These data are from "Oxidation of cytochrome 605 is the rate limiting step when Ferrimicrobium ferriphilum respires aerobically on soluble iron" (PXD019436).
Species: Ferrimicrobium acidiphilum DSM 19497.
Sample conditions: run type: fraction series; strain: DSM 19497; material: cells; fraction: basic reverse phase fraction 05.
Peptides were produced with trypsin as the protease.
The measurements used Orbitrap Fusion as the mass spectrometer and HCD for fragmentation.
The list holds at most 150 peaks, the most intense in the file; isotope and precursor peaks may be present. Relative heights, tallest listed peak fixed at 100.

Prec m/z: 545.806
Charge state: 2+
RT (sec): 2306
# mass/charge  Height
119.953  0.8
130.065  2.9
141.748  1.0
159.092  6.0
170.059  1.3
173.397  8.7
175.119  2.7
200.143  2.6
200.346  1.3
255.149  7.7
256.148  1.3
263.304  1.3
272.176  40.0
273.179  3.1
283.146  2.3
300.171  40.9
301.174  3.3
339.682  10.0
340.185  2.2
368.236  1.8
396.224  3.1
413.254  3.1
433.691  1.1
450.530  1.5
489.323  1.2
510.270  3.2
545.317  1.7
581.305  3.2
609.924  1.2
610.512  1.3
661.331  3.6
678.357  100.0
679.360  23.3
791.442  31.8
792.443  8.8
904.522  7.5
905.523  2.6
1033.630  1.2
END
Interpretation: WLIPATSFR (99%)
PTMs: none | Calculated mass: 1089.5971 Da | Explained intensity: 88% | Bonds covered: 6 of 8 | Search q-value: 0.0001 | From protein: Major facilitator superfamily protein (FEAC_05620, A0A0D8FX21) | Neutral mass: 1089.597 Da
Peak identities: 175.119 -> y1 | 510.270 -> y4 | 581.305 -> y5 | 678.357 -> y6 | 339.682 -> y6++ | 791.442 -> y7 | 396.224 -> y7++ | 904.522 -> y8 | 300.171 -> b2 | 413.254 -> b3 | 661.331 -> y6-NH3 | 272.176 -> a2 | 159.092 -> imm W | 273.179 -> a2 isotope | 301.174 -> b2 isotope | 340.185 -> y6++ isotope | 679.360 -> y6 isotope | 792.443 -> y7 isotope | 905.523 -> y8 isotope